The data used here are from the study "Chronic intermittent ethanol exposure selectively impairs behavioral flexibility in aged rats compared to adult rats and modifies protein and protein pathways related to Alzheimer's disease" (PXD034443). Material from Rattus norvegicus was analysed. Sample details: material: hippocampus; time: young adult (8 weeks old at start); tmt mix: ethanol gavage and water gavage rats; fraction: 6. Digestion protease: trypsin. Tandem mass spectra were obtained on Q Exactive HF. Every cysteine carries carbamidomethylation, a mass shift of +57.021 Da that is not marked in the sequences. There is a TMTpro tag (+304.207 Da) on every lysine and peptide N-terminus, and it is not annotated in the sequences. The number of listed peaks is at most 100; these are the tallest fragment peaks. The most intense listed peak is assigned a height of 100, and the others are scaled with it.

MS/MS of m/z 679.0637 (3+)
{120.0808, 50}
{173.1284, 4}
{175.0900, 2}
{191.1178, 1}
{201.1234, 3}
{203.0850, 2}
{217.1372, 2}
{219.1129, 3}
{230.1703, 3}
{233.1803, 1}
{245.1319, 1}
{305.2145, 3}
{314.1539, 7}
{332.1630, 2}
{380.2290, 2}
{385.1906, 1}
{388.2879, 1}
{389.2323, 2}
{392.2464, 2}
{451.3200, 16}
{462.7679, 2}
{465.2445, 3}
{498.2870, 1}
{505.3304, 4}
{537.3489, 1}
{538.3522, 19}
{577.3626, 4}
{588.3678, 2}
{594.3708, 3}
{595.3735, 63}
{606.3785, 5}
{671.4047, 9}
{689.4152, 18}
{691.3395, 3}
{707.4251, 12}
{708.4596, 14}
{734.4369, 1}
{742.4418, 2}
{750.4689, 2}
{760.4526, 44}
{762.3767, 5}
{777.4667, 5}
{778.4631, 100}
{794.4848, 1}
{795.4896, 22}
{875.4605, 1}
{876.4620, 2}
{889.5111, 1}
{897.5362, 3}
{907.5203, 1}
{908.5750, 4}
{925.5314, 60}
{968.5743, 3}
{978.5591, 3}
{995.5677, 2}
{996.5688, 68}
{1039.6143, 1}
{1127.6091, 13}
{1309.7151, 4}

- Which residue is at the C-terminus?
  K, lysine.

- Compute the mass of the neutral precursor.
  Taking the proton mass 1.00728 off the m/z and then multiplying by 3 gives 2034.169 Da.

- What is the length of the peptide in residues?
  14 amino acid residues.

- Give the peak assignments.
  * 451.3200 = y(1) +K
* 538.3522 = y(2) +S
* 595.3735 = y(3) +G
* 708.4596 = y(4) +L
* 795.4896 = y(5) +S
* 908.5750 = y(6) +L
* 1039.6143 = y(7) +M
* 392.2464 = b(1) +S
* 505.3304 = b(2) +I
* 606.3785 = b(3) +T
* 707.4251 = b(4) +T
* 778.4631 = b(5) +A
* 925.5314 = b(6) +F
* 996.5688 = b(7) +A
* 1127.6091 = b(8) +M
* 577.3626 = y(3)-H2O
* 588.3678 = b(3)-H2O
* 689.4152 = b(4)-H2O
* 760.4526 = b(5)-H2O
* 907.5203 = b(6)-H2O
* 978.5591 = b(7)-H2O
* 1309.7151 = b(10)-H2O
* 750.4689 = a(5)
* 897.5362 = a(6)
* 968.5743 = a(7)
* 173.1284 = internal LS-CO
* 175.0900 = internal AM-CO
* 191.1178 = internal AF-CO
* 201.1234 = internal LS
* 203.0850 = internal AM
* 217.1372 = internal ML-CO
* 219.1129 = internal AF
* 245.1319 = internal ML
* 314.1539 = internal MLS-H2O
* 332.1630 = internal MLS
* 120.0808 = imm. F
* 305.2145 = cleaved tag

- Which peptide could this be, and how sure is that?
  SITTAFAMLSLGSK
Probability correct: 0.99

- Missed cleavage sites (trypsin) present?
  It has none.

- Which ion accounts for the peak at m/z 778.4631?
  Assignment for m/z 778.4631: b(5), i.e. the first 5 residues (SITTA), charge 1+.

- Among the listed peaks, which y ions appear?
  y1, y2, y3, y4, y5, y6 and y7.

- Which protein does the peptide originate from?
  Alpha-1-antiproteinase (Serpina1, P17475), residues 74 to 87 (other genes whose proteins hold it: 1).